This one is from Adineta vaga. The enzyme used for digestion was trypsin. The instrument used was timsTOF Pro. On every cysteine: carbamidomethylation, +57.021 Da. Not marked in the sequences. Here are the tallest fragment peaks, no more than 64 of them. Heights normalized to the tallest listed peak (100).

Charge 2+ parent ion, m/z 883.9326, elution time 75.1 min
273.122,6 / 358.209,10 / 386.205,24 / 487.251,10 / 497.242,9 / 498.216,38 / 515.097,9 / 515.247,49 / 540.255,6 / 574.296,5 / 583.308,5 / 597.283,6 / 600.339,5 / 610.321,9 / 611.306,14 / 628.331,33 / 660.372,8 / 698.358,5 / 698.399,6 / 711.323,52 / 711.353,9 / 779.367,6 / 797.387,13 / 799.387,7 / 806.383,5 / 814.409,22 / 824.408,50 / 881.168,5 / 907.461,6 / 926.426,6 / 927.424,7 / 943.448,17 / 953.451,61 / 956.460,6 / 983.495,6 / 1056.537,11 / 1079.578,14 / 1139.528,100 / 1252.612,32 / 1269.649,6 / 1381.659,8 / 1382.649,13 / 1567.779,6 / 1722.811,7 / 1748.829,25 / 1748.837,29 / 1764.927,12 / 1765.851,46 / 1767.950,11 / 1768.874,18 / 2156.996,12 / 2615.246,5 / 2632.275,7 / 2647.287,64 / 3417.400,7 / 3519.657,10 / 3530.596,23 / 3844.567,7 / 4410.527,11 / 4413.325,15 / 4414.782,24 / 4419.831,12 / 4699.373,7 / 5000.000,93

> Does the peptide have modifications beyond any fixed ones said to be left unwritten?
No modifications to list.

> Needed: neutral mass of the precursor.
1765.851 Da [(m/z − 1.00728) × 2].

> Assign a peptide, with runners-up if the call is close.
ASNLEIWEINVYCR, firm, 99%

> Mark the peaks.
498.216 [y3+ +YCR], 597.283 [y4+ +V], 711.323 [y5+ +N], 824.408 [y6+ +I], 953.451 [y7+ +E], 1139.528 [y8+ +W], 1252.612 [y9+ +I], 1381.659 [y10+ +E], 273.122 [b3+ +ASN], 386.205 [b4+ +L], 515.247 [b5+ +E], 628.331 [b6+ +I], 814.409 [b7+ +W], 943.448 [b8+ +E], 1056.537 [b9+ +I], 1269.649 [b11+ +NV], 497.242 [b5-H2O+], 610.321 [b6-H2O+], 611.306 [b6-NH3+], 797.387 [b7-NH3+], 926.426 [b8-NH3+], 358.209 [a4+], 487.251 [a5+], 600.339 [a6+]

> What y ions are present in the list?
y3, y4, y5, y6, y7, y8, y9 and y10.